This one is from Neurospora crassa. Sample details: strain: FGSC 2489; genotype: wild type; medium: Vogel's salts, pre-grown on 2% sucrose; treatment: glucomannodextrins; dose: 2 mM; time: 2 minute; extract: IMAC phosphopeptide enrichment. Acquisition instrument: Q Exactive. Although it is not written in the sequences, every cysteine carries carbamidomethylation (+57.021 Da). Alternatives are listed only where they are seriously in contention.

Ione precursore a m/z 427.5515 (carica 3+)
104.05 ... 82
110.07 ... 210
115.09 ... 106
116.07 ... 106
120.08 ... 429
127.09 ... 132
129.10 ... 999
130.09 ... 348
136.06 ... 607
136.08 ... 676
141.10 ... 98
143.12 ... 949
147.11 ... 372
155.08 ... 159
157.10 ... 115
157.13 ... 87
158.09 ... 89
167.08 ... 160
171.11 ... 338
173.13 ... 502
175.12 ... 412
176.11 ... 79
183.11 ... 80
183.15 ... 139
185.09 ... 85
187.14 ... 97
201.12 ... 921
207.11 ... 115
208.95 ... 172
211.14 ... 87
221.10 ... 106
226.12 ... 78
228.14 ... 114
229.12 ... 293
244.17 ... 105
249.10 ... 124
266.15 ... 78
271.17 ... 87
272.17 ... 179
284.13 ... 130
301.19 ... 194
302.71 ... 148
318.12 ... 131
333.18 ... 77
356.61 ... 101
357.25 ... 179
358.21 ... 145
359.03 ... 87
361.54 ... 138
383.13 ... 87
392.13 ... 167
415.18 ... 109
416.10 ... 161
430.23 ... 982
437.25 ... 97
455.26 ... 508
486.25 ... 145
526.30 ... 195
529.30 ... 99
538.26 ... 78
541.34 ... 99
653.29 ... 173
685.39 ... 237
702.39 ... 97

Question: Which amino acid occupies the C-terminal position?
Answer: Lysine, symbol K.

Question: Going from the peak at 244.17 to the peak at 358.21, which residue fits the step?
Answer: Subtraction gives 114.04, which matches the residue mass of asparagine (N) (114.04).

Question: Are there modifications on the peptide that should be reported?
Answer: Yes, phosphorylation on Y5.

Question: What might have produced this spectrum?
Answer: LGGQY(ph)VKPNPK (99%)

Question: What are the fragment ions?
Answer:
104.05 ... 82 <n/a>
110.07 ... 210 <n/a>
115.09 ... 106 <n/a>
116.07 ... 106 <n/a>
120.08 ... 429 <n/a>
127.09 ... 132 <n/a>
129.10 ... 999 <y1-H2O+>
130.09 ... 348 <y1-NH3+>
136.06 ... 607 <n/a>
136.08 ... 676 <immonium Y>
141.10 ... 98 <n/a>
143.12 ... 949 <a2+>
147.11 ... 372 <y1+>
155.08 ... 159 <n/a>
157.10 ... 115 <n/a>
157.13 ... 87 <n/a>
158.09 ... 89 <n/a>
167.08 ... 160 <n/a>
171.11 ... 338 <b2+>
173.13 ... 502 <n/a>
175.12 ... 412 <n/a>
176.11 ... 79 <n/a>
183.11 ... 80 <n/a>
183.15 ... 139 <n/a>
185.09 ... 85 <n/a>
187.14 ... 97 <n/a>
201.12 ... 921 <n/a>
207.11 ... 115 <n/a>
208.95 ... 172 <n/a>
211.14 ... 87 <n/a>
221.10 ... 106 <n/a>
226.12 ... 78 <n/a>
228.14 ... 114 <b3+>
229.12 ... 293 <n/a>
244.17 ... 105 <y2+>
249.10 ... 124 <n/a>
266.15 ... 78 <n/a>
271.17 ... 87 <n/a>
272.17 ... 179 <n/a>
284.13 ... 130 <n/a>
301.19 ... 194 <n/a>
302.71 ... 148 <n/a>
318.12 ... 131 <n/a>
333.18 ... 77 <n/a>
356.61 ... 101 <n/a>
357.25 ... 179 <n/a>
358.21 ... 145 <y3+>
359.03 ... 87 <n/a>
361.54 ... 138 <n/a>
383.13 ... 87 <n/a>
392.13 ... 167 <n/a>
415.18 ... 109 <n/a>
416.10 ... 161 <n/a>
430.23 ... 982 <n/a>
437.25 ... 97 <y4-H2O+>
455.26 ... 508 <y4+>
486.25 ... 145 <n/a>
526.30 ... 195 <n/a>
529.30 ... 99 <n/a>
538.26 ... 78 <n/a>
541.34 ... 99 <n/a>
653.29 ... 173 <n/a>
685.39 ... 237 <n/a>
702.39 ... 97 <n/a>

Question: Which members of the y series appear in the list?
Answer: y1, y2, y3 and y4.

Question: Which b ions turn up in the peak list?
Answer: b2 and b3.

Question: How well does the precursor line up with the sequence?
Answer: With a calculated m/z of 427.5515, the error comes to +0.1 ppm.